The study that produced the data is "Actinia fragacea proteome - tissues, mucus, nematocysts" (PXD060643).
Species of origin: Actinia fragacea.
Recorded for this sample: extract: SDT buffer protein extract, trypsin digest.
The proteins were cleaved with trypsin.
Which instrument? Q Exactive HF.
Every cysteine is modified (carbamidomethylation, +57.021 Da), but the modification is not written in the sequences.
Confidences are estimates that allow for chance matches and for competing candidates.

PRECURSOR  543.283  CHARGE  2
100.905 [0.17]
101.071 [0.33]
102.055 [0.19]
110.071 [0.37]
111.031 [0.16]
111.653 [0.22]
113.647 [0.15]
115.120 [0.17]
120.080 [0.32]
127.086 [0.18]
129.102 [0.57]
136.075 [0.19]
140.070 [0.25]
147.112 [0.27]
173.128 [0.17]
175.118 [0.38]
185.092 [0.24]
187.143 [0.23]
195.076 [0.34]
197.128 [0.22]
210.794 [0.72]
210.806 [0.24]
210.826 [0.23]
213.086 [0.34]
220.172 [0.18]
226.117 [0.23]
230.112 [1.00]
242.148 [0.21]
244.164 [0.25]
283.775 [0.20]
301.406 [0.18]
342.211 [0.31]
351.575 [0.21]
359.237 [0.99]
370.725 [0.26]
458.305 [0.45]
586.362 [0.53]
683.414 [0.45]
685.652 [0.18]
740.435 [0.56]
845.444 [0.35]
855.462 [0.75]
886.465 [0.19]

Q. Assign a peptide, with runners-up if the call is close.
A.
- ETDGPQVALR	99%

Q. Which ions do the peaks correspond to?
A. imm. Q (101.071) | a1 (102.055) | y1 (175.118) | b2-H2O (213.086) | y6 2+ (342.211) | y3 (359.237) | y7 2+ (370.725) | y4 (458.305) | y5 (586.362) | y6 (683.414) | y7 (740.435) | y8 (855.462)

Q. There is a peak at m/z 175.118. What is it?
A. The peak at m/z 175.118 comes from y1, that is, the last residue (R), charge 1+.

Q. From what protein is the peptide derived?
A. ADP-ribosylation factor-binding protein GGA2-like (LOC116298437, A0A6P8ICM4, Actinia tenebrosa), residues 35 to 44.